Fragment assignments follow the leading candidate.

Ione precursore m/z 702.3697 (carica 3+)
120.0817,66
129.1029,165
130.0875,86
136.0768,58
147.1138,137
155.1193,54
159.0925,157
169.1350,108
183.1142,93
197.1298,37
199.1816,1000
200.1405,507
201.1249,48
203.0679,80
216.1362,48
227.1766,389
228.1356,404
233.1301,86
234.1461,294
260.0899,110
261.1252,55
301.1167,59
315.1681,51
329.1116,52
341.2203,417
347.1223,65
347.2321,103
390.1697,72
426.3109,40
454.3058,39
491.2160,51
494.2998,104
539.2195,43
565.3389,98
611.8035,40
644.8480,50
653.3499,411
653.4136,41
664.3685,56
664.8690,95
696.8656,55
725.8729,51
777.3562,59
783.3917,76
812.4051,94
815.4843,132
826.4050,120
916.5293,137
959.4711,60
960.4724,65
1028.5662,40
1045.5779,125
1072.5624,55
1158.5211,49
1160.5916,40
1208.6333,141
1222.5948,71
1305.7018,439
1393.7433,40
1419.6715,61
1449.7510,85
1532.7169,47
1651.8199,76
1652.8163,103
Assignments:
- 147.1138: y1
- 234.1461: y2
- 347.2321: y3
- 494.2998: y4
- 565.3389: y5
- 815.4843: y7
- 916.5293: y8
- 1045.5779: y9
- 1208.6333: y10
- 1305.7018: y11
- 653.3499: y11 2+
- 696.8656: y12 2+
- 1449.7510: y13
- 1651.8199: y15
- 826.4050: y15 2+
- 227.1766: b2
- 341.2203: b3
- 454.3058: b4
- 129.1029: y1-H2O
- 130.0875: y1-NH3
- 216.1362: y2-H2O
- 783.3917: b8-NH3
- 199.1816: a2
- 426.3109: a4
- 183.1142: int. LS-H2O
- 200.1405: int. IN-CO
- 201.1249: int. LS
- 203.0679: int. SD
- 228.1356: int. IN
- 233.1301: int. PY-CO
- 260.0899: int. SDG
- 261.1252: int. PY
- 315.1681: int. NLS
- 347.1223: int. SDGS
- 390.1697: int. PYE
- 491.2160: int. PYET
- 120.0817: Imm-F
- 136.0768: Imm-Y
- 1652.8163: y15 iso1
Top candidate: LINLSDGSPYETLHAFISK (confidence 99%)
PTMs: none; Monoisotopic mass: 2104.0841 Da; Matched intensity: 81%; Bond coverage: 15 of 18; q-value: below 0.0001; From protein: Dynein heavy chain, cytoplasmic (LOC113503403, A0A7E5WLB6); Position in protein: 136-154; Protein's organism: Trichoplusia ni; Observed mass: 2104.087 Da; Order taken from the database: S5-D6, L13-H14

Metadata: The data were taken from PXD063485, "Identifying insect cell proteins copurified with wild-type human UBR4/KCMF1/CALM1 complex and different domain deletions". The sample analysed here came from Trichoplusia ni. Conditions of this sample: strain: High Five cells; material: purified recombinant human UBR4/KCMF1/CALM1 complex with copurified insect proteins; extract: HisTrap affinity and size-exclusion purification. Digestion was done with trypsin. The spectra come from Orbitrap Exploris 480, and fragmentation was by HCD.